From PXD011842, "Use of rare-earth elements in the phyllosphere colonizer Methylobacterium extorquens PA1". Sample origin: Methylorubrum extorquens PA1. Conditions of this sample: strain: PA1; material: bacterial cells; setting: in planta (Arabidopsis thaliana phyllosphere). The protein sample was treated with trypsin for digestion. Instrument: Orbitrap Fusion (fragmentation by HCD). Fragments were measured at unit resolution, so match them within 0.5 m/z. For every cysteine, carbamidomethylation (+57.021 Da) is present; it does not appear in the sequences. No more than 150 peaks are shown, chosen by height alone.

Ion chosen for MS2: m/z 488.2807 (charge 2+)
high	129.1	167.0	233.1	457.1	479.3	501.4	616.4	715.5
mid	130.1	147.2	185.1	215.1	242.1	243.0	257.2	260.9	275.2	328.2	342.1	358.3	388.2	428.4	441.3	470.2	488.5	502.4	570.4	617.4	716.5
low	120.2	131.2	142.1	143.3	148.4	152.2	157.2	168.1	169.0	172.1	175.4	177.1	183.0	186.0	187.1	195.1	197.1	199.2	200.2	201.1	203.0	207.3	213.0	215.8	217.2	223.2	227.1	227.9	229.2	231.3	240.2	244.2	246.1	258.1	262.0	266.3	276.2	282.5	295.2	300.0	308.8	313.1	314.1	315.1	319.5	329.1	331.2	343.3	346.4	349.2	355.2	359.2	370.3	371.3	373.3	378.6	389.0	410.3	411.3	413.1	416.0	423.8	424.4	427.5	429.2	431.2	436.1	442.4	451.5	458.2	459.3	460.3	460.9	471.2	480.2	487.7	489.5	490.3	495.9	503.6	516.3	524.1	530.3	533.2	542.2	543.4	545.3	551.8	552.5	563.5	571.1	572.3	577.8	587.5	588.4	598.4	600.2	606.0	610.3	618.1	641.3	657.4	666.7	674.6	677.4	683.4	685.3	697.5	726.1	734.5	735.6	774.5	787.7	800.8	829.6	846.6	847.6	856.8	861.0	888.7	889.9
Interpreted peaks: 129.1 [y1-H2O+] | 147.2 [y1+] | 233.1 [a2+] | 257.2 [y2-H2O+] | 275.2 [y2+] | 342.1 [b3-H2O+] | 358.3 [y6++] | 388.2 [y3+] | 389.0 [y3+ 13C] | 423.8 [y7++] | 457.1 [b4-H2O+] | 458.2 [b4-H2O+ 13C] | 479.3 [parent-H2O++] | 501.4 [y4+] | 502.4 [y4+ 13C] | 570.4 [b5-H2O+] | 598.4 [y5-H2O+] | 616.4 [y5+] | 617.4 [y5+ 13C] | 697.5 [y6-H2O+] | 715.5 [y6+] | 716.5 [y6+ 13C]
ID: EMVDLLKK (99%)
Modified residues: none
Elemental formula: C43H78N10O13S
Mass error: -0.2 ppm
Bonds covered: 7 of 7
Source protein: NAD(P) transhydrogenase subunit beta (pntB, A0A1S1P869)
Species: Methylorubrum extorquens
Observed mass: 974.547 Da
Residues the ladder does not order: none